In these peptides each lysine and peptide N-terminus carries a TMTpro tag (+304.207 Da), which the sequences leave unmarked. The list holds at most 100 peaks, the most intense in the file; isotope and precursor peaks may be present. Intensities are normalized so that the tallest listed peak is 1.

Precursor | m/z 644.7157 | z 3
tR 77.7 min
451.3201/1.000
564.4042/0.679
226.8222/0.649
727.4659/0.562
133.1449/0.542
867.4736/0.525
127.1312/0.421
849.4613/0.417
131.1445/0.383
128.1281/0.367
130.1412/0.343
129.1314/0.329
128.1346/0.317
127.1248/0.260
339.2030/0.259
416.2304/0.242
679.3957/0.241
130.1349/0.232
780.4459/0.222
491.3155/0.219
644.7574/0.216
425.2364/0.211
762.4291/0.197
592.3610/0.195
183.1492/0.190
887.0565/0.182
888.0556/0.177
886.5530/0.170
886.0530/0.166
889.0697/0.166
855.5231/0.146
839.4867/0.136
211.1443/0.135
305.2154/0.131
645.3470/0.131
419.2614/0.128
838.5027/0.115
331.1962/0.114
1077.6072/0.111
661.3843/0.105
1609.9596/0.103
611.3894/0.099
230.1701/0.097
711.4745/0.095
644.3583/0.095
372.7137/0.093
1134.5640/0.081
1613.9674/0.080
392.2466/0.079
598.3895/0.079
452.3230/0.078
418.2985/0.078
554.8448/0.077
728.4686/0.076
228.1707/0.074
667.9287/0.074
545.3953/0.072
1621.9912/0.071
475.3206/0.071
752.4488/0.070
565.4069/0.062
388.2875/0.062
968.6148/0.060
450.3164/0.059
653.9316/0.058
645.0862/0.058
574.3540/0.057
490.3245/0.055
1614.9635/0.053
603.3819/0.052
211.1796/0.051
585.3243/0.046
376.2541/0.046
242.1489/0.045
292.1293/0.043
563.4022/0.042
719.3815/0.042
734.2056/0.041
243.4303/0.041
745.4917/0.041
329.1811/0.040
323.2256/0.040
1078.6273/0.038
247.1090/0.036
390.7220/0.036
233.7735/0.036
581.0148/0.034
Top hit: SVTSTSPLQYLK 0.99
Calculated mass: 1931.1225 Da | Error: +1.4 ppm | Intensity explained: 65% | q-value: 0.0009 | Precursor neutral mass: 1931.125 Da
Assignments: reporter ion (127.1248), reporter ion (127.1312), reporter ion (128.1281), reporter ion (128.1346), reporter ion (129.1314), reporter ion (130.1349), reporter ion (130.1412), reporter ion (131.1445), reporter ion (133.1449), int PL-CO (183.1492), int PL (211.1443), int LQ (242.1489), int QY (292.1293), intact tag (305.2154), int PLQ (339.2030), b1 (392.2466), y1 (451.3201), y1 isotope (452.3230), b2 (491.3155), y2 (564.4042), y2 isotope (565.4069), b3-H2O (574.3540), b3 (592.3610), b4-H2O (661.3843), b4 (679.3957), y3 (727.4659), y3 isotope (728.4686), a5 (752.4488), b5-H2O (762.4291), b5 (780.4459), y4-NH3 (838.5027), b6-H2O (849.4613), y4 (855.5231), b6 (867.4736), y5 (968.6148), b8 (1077.6072)

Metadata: Proteolysis was carried out with trypsin. MS used: Orbitrap Fusion Lumos.